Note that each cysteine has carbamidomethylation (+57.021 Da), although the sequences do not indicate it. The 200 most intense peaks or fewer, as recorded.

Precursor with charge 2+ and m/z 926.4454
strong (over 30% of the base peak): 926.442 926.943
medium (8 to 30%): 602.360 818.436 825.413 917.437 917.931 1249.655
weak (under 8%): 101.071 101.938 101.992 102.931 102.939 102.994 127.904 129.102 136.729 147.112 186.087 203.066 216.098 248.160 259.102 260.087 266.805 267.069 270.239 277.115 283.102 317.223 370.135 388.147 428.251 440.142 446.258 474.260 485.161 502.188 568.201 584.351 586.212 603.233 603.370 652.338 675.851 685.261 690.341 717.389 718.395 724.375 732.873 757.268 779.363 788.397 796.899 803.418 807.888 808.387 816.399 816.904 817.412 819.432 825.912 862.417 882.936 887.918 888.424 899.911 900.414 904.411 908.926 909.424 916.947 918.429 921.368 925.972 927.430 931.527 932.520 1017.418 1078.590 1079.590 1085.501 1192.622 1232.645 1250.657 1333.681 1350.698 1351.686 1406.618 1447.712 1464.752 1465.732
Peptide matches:
1. SDGQNTGNFITDRPTTK (firm, 99%)
Elemental formula: C76H122N24O30
Monoisotopic mass: 1850.8759 Da
Error: +0.2 ppm
Bonds covered: 15 of 16
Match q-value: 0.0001
Protein match: Protein SPIRAL1-like 1 (Mp_4g11160, A0AAF6B8Q2)
Location: 97-113
Observed mass: 1850.876 Da
Fragment annotation:
926.442 precursor++
926.943 precursor++ isotope
917.931 precursor-NH3++
825.413 y15++
818.436 y7
917.437 precursor-H2O++
602.360 y5
1249.655 y11
931.527 y8
1350.698 y12
825.912 y15++ isotope
918.429 precursor-NH3++ isotope
1078.590 y9
446.258 y4
1464.752 y13
816.904 y15-NH3++
732.873 y13++
186.087 GQ internal
203.066 b2
717.389 y6
1192.622 y10
1250.657 y11 isotope
1406.618 b13
502.188 b5
388.147 b4
921.368 b9
882.936 y16++
788.397 y14-NH3++
129.102 y1-H2O
603.233 b6
816.399 y15-H2O++
101.071 imm Q
1079.590 y9 isotope
370.135 b4-H2O
216.098 NT internal
796.899 y14++
675.851 y12++
248.160 y2
1447.712 y13-NH3
260.087 b3
757.268 b8-NH3
1333.681 y12-NH3
817.412 y15-NH3++ isotope
147.112 y1
485.161 b5-NH3
586.212 b6-NH3
1017.418 b10-NH3
718.395 y6 isotope
428.251 y4-H2O
584.351 y5-H2O

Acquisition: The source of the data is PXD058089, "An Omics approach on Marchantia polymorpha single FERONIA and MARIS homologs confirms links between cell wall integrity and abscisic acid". Organism of origin: Marchantia polymorpha. The sample: run type: fraction series; material: thallus with rhizoids; pooled conditions: Tak-1, Tak-2, Mpfer-1, Mpmri-1; extract: strong cation exchange fractionation; fraction: SCX fraction 6. The proteins were cleaved with trypsin. Peptides were fragmented with HCD and the spectra were recorded on Q Exactive Plus.